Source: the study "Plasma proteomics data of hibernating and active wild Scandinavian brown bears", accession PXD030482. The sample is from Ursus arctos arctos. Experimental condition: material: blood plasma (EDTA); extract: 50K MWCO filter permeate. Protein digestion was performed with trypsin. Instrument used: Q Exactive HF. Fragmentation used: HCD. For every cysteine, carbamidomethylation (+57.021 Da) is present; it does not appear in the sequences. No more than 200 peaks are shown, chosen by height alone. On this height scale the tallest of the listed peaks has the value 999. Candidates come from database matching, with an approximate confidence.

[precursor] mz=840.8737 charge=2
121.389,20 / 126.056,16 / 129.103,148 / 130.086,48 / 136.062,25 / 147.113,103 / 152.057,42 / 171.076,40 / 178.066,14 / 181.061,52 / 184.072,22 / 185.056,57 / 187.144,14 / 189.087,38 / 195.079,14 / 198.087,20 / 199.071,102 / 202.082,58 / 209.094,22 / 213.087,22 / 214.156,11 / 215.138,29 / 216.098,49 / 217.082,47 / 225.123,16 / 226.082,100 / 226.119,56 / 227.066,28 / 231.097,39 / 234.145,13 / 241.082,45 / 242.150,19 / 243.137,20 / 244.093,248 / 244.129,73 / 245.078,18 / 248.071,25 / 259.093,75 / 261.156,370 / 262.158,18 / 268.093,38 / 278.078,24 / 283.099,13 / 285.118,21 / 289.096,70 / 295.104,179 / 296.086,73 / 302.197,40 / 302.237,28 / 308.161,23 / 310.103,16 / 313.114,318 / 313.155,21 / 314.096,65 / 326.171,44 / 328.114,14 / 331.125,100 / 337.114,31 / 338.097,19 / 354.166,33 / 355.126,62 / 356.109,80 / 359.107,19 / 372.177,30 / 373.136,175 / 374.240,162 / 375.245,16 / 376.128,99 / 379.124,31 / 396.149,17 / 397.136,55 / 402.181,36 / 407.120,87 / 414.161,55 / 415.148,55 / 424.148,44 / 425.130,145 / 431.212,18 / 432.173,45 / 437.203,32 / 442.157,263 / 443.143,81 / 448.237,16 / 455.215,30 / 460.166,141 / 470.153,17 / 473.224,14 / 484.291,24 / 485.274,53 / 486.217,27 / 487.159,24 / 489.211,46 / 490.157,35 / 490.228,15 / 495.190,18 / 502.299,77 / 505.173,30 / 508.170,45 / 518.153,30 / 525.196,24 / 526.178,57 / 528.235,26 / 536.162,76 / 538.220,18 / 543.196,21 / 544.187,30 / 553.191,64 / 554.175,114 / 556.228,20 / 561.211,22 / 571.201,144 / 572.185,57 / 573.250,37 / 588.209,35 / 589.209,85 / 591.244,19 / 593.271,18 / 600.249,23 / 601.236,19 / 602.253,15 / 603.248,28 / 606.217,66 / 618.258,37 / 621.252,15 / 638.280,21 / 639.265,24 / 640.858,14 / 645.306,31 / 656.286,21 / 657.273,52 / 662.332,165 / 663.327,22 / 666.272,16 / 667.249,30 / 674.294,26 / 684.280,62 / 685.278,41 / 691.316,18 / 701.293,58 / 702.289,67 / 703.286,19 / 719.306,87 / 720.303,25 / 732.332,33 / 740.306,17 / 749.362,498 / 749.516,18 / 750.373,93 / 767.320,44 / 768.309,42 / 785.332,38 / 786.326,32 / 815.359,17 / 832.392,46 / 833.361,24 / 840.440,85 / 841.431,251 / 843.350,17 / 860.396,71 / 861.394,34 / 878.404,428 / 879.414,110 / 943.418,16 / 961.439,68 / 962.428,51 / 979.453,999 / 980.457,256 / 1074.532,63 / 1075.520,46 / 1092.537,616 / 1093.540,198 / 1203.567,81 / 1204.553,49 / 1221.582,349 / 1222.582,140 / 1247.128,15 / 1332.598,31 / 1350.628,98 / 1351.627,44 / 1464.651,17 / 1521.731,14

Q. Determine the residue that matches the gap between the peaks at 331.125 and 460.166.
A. The interval measures 129.041 and matches glutamate (E), residue mass 129.043.

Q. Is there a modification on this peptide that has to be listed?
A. Modifications to report: none.

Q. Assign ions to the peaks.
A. 147.113: y1 +K; 261.156: y2 +N; 374.240: y3 +I; 502.299: y4 +Q; 662.332: y5 +C; 749.362: y6 +S; 878.404: y7 +E; 979.453: y8 +T; 490.228: y8(2+); 1092.537: y9 +L; 1221.582: y10 +E; 1350.628: y11 +E; 217.082: b2 +ES; 331.125: b3 +N; 460.166: b4 +E; 589.209: b5 +E; 702.289: b6 +L; 129.103: y1-H2O; 130.086: y1-NH3; 244.129: y2-NH3; 484.291: y4-H2O; 485.274: y4-NH3; 645.306: y5-NH3; 732.332: y6-NH3; 860.396: y7-H2O; 961.439: y8-H2O; 962.428: y8-NH3; 1074.532: y9-H2O; 1075.520: y9-NH3; 1203.567: y10-H2O; 1204.553: y10-NH3; 199.071: b2-H2O; 313.114: b3-H2O; 314.096: b3-NH3; 442.157: b4-H2O; 443.143: b4-NH3; 571.201: b5-H2O; 572.185: b5-NH3; 684.280: b6-H2O; 785.332: b7-H2O; 189.087: a2; 432.173: a4; 184.072: internal-SN-H2O; 187.144: internal-LT-CO; 202.082: internal-SN; 213.087: internal-TE-H2O; 214.156: internal-QI-CO; 215.138: internal-LT; 216.098: internal-NE-CO; 226.082: internal-NE-H2O; 231.097: internal-TE; 241.082: internal-EE-H2O; 242.150: internal-QI; 244.093: internal-NE; 248.071: internal-SC; 259.093: internal-EE; 289.096: internal-CQ; 354.166: internal-EEL-H2O; 355.126: internal-NEE-H2O; 372.177: internal-EEL; 373.136: internal-NEE; 376.128: internal-SCQ; 402.181: internal-CQI; 431.212: internal-LTES; 473.224: internal-EELT; 486.217: internal-NEEL; 489.211: internal-SCQI; 505.173: internal-ESCQ; 262.158: y2 isotope; 375.245: y3 isotope; 685.278: b6-H2O isotope; 861.394: y7-H2O isotope; 879.414: y7 isotope; 980.457: y8 isotope; 1093.540: y9 isotope; 1222.582: y10 isotope; 1351.627: y11 isotope

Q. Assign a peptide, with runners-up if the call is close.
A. ESNEELTESCQINK - 99%

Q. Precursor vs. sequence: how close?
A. We calculate m/z 840.8727, so the error is +1.2 ppm.

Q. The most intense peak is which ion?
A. The ion y8 accounts for m/z 979.453: the last 8 residues (TESCQINK), charge 1+.

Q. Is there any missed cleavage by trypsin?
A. None present.

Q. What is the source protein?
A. Thiol proteinase inhibitor (KNG1, A0A384D9F9, Ursus maritimus), residues 329 to 342.